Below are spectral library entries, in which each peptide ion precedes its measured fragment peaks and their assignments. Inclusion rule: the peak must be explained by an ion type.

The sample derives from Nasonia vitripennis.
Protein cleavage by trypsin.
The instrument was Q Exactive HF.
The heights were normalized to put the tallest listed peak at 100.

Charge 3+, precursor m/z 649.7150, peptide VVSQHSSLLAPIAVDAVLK
```text
147.113 | 43 [y1]
260.196 | 24 [y2]
282.181 | 17 [internal LAP]
298.213 | 58 [internal LLA]
463.289 | 74 [y9^2+]
567.313 | 19 [internal PIAVDA]
644.398 | 42 [y6]
715.434 | 100 [y7]
725.358 | 18 [b7]
828.521 | 32 [y8]
838.445 | 46 [b8]
925.573 | 86 [y9]
951.524 | 33 [b9]
1022.564 | 48 [b10]
```
ID confidence: 99%

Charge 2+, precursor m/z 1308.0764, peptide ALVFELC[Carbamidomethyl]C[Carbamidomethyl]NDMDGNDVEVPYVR
```text
185.128 | 7 [b2]
219.149 | 1 [internal VF-28]
247.143 | 2 [internal VF]
274.186 | 3 [y2]
277.117 | 4 [internal FE]
284.195 | 9 [b3]
376.185 | 3 [internal VFE]
390.202 | 2 [internal FEL]
431.265 | 2 [b4]
437.249 | 2 [y3]
489.269 | 1 [internal LVFE]
517.274 | 4 [y4-17]
532.309 | 2 [a5]
534.302 | 100 [y4]
542.292 | 1 [b5-18]
550.137 | 2 [internal C[Carbamidomethyl]C[Carbamidomethyl]ND]
560.306 | 8 [b5]
633.370 | 19 [y5]
645.393 | 1 [a6]
673.389 | 4 [b6]
744.398 | 1 [y6-18]
762.412 | 14 [y6]
833.423 | 2 [b7]
861.479 | 9 [y7]
976.508 | 5 [y8]
1090.553 | 2 [y9]
1107.495 | 1 [b9]
1147.572 | 15 [y10]
1222.520 | 3 [b10]
1262.601 | 9 [y11]
1393.638 | 7 [y12]
1468.587 | 1 [b12]
1508.664 | 6 [y13]
1605.674 | 1 [y14-17]
1622.706 | 7 [y14]
1765.718 | 2 [y15-17]
1782.747 | 10 [y15]
1924.755 | 1 [y16-18]
1925.740 | 4 [y16-17]
1942.776 | 15 [y16]
2055.854 | 7 [y17]
2184.908 | 3 [y18]
2331.969 | 1 [y19]
```
ID confidence: 99%

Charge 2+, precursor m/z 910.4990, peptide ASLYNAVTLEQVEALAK
```text
129.102 | 9 [y1-18]
136.075 | 19 [immonium Y]
147.113 | 9 [y1]
186.087 | 6 [internal NA]
218.149 | 12 [y2]
254.149 | 48 [b3-18]
272.159 | 20 [b3]
278.113 | 12 [internal YN]
285.154 | 6 [internal NAV]
300.155 | 34 [internal VEA]
331.235 | 8 [y3]
349.150 | 15 [internal YNA]
385.245 | 12 [y4-17]
391.198 | 6 [internal LYN]
402.269 | 16 [y4]
407.227 | 8 [a4]
413.238 | 14 [internal VEAL]
435.222 | 6 [b4]
521.271 | 7 [a5]
531.247 | 9 [b5-18]
531.312 | 11 [y5]
532.239 | 18 [b5-17]
549.269 | 10 [b5]
602.292 | 6 [b6-18]
603.279 | 16 [b6-17]
620.301 | 17 [b6]
630.385 | 10 [y6]
702.344 | 6 [b7-17]
719.363 | 6 [b7]
741.403 | 6 [y7-17]
758.442 | 14 [y7]
870.455 | 6 [y8-17]
887.482 | 31 [y8]
1000.566 | 24 [y9]
1101.613 | 100 [y10]
1200.682 | 51 [y11]
1271.721 | 25 [y12]
1385.762 | 33 [y13]
1548.833 | 7 [y14]
```
ID confidence: 90%